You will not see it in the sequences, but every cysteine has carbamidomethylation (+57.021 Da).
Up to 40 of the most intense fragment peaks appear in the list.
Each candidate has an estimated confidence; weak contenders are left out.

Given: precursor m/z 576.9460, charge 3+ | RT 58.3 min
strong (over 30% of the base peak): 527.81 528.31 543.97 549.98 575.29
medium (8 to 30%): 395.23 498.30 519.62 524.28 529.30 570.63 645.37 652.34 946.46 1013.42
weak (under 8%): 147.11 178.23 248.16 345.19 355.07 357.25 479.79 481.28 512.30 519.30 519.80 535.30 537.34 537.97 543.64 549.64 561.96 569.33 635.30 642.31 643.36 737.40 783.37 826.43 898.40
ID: KQIQFADDMQEFTK - 0.99
Theoretical neutral mass: 1727.8189 Da; Mass error: -1.6 ppm; Explained intensity: 21%; Backbone bonds with an ion: 10 of 13; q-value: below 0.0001; Organism: Mus musculus; Measured neutral mass: 1727.816 Da; Stretches of unproven order: K1-Q4
Marked peaks: 147.11 -> y1+; 248.16 -> y2+; 395.23 -> y3+; 524.28 -> y4+; 652.34 -> y5+; 783.37 -> y6+; 898.40 -> y7+; 1013.42 -> y8+; 498.30 -> b4+; 645.37 -> b5+; 946.46 -> b8+; 635.30 -> y5-NH3+; 481.28 -> b4-NH3+

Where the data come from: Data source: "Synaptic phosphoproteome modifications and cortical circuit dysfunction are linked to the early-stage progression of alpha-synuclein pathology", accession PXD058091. The sample was obtained from Mus musculus. Sample conditions: strain: C57; material: sensorimotor cortex homogenate; treatment: alpha-synuclein preformed fibrils; time: 3 months post-injection; extract: phosphopeptide enrichment (PolyMAC). The proteins had been digested by trypsin. The measurements used Orbitrap Fusion Lumos as the mass spectrometer and HCD for fragmentation.